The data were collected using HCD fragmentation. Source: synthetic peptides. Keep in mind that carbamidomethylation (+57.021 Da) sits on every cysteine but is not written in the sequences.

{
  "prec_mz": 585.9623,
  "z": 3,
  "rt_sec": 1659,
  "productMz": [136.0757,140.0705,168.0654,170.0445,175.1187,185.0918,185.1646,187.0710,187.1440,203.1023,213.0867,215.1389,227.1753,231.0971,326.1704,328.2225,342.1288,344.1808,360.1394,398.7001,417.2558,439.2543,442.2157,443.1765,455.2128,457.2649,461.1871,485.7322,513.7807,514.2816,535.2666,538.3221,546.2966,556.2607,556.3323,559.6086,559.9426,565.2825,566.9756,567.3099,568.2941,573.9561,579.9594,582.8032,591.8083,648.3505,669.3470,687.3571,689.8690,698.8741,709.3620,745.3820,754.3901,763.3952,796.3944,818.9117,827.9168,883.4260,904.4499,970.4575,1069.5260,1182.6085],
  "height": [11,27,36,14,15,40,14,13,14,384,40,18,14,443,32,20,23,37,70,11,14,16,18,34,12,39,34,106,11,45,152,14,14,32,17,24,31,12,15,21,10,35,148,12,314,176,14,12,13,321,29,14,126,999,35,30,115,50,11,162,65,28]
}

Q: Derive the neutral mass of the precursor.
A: 1754.865 Da = 3 × (m/z − 1.00728).

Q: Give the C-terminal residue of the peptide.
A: Arginine, i.e. R.

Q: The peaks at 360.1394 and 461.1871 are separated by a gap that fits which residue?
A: Observed difference: 101.0477. Matching residue: threonine (T). Residue mass: 101.0477.

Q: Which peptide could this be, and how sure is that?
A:
* TEETILVSSSYENKR, 99%

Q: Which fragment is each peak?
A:
175.12  y1
417.26  y3
546.30  y4
709.36  y5
796.39  y6
398.70  y6²⁺
883.43  y7
442.22  y7²⁺
970.46  y8
485.73  y8²⁺
1069.53  y9
535.27  y9²⁺
1182.61  y10
591.81  y10²⁺
648.35  y11²⁺
698.87  y12²⁺
763.40  y13²⁺
827.92  y14²⁺
231.10  b2
360.14  b3
461.19  b4
687.36  b6
582.80  y10-H2O²⁺
689.87  y12-H2O²⁺
754.39  y13-H2O²⁺
818.91  y14-H2O²⁺
213.09  b2-H2O
342.13  b3-H2O
443.18  b4-H2O
556.26  b5-H2O
669.35  b6-H2O
203.10  a2
579.96  precursor-H2O³⁺
187.14  internal-TI-CO
215.14  internal-TI
227.18  internal-IL
326.17  internal-ETI-H2O
328.22  internal-TIL
344.18  internal-ETI
457.26  internal-ETIL
136.08  immonium Y

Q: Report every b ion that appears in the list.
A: b2, b3, b4 and b6.

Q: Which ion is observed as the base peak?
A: At m/z 763.3952: y13²⁺, corresponding to the last 13 residues (ETILVSSSYENKR), charge 2+.